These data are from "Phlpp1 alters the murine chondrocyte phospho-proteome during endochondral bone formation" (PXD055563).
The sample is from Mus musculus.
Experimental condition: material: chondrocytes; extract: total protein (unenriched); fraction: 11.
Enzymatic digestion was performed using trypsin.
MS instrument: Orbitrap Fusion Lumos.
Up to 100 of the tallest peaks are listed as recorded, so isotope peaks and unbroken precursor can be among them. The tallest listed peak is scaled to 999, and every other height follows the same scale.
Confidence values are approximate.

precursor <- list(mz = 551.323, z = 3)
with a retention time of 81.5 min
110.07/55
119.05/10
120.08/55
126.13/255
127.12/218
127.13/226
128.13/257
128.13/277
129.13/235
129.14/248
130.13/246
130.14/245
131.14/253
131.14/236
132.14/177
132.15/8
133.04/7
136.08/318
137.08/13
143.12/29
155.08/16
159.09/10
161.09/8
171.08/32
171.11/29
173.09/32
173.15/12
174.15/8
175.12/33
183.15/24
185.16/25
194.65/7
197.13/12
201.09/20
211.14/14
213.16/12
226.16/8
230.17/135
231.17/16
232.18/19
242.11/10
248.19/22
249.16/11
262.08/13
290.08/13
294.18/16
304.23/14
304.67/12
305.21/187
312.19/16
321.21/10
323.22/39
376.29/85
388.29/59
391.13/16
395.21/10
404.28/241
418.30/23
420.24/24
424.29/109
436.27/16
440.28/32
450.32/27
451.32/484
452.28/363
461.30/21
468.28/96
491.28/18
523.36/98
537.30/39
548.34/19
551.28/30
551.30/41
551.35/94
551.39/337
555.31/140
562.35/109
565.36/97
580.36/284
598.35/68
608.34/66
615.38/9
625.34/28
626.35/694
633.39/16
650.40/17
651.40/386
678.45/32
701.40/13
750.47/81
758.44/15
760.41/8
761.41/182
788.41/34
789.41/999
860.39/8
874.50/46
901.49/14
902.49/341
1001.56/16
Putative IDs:
1. [TMTpro]-YSAYLVAEK[TMTpro] (0.99)
Modified residues: a TMTpro tag on the N-terminus and a TMTpro tag on K9
Theoretical neutral mass: 1650.9478 Da
Explained intensity: 75%
Bonds covered: 8 of 8
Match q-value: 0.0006
Measured neutral mass: 1650.947 Da
Cleavage: one end was not made by the enzyme
Order not fixed by the main ion series: none
Explained peaks:
451.32,y1
226.16,y1 2+
580.36,y2
651.40,y3
750.47,y4
468.28,b1
555.31,b2
626.35,b3
789.41,b4
902.49,b5
1001.56,b6
562.35,y2-H2O
633.39,y3-H2O
537.30,b2-H2O
608.34,b3-H2O
440.28,a1
598.35,a3
761.41,a4
874.50,a5
143.12,VA-CO internal
171.11,VA internal
173.09,AE-CO internal
185.16,LV-CO internal
201.09,AE internal
213.16,LV internal
136.08,imm. Y
305.21,whole tag
126.13,reporter ion
127.12,reporter ion
127.13,reporter ion
128.13,reporter ion
128.13,reporter ion
129.13,reporter ion
129.14,reporter ion
130.13,reporter ion
130.14,reporter ion
131.14,reporter ion
131.14,reporter ion
132.14,reporter ion
132.15,reporter ion
137.08,imm. Y isotope